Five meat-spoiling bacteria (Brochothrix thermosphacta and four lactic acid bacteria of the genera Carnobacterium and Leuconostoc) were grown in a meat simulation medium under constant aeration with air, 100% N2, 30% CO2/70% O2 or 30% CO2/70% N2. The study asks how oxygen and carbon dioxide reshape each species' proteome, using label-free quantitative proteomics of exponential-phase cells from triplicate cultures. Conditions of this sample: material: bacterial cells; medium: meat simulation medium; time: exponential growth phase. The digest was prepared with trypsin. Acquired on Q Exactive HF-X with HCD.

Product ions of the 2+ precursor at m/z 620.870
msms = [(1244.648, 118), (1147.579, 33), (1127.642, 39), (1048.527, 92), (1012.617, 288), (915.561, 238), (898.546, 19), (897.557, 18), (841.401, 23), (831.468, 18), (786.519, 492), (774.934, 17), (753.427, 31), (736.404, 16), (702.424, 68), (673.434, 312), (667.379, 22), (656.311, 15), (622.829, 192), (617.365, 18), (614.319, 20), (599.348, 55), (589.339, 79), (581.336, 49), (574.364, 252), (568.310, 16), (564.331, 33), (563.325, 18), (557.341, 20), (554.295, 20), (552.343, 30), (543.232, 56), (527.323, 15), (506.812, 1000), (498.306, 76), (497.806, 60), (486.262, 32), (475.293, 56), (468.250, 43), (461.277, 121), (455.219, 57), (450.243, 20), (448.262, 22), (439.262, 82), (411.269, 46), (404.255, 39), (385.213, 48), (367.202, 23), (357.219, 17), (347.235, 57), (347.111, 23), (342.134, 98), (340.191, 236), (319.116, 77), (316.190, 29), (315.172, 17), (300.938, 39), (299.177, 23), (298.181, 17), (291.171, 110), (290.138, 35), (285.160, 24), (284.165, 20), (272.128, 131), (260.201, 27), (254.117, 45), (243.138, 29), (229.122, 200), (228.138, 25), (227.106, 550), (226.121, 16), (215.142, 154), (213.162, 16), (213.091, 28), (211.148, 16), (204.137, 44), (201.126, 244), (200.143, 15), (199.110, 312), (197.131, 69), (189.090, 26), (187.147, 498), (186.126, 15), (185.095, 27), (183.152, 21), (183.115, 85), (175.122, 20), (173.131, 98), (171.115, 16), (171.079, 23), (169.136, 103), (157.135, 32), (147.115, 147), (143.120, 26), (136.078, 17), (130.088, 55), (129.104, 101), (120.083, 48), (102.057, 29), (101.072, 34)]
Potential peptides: {"IDPELVLNSLK": 0.99}
Bonds covered: 10 of 10 | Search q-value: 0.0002 | From protein: PepSY domain-containing protein (BTBSAS_100026, A0A1D2L745) | Species: Brochothrix thermosphacta | Observed mass: 1239.725 Da | Stretches of unproven order: none
Fragment matches: 147.115 y1 | 260.201 y2 | 347.235 y3 | 461.277 y4 | 574.364 y5 | 673.434 y6 | 786.519 y7 | 915.561 y8 | 1012.617 y9 | 506.812 y9^2 | 1127.642 y10 | 564.331 y10^2 | 229.122 b2 | 455.219 b4 | 568.310 b5 | 667.379 b6 | 129.104 y1-H2O | 130.088 y1-NH3 | 557.341 y5-NH3 | 897.557 y8-H2O | 497.806 y9-H2O^2 | 201.126 a2 | 298.181 a3 | 185.095 int(DP-CO) | 199.110 int(PE-CO) | 200.143 int(LN-CO) | 213.091 int(DP) | 213.162 int(LV) | 215.142 int(EL-CO) | 227.106 int(PE) | 228.138 int(LN) | 243.138 int(EL) | 315.172 int(LNS) | 340.191 int(PEL) | 342.134 int(DPE) | 439.262 int(PELV) | 552.343 int(PELVL) | 102.057 Imm-E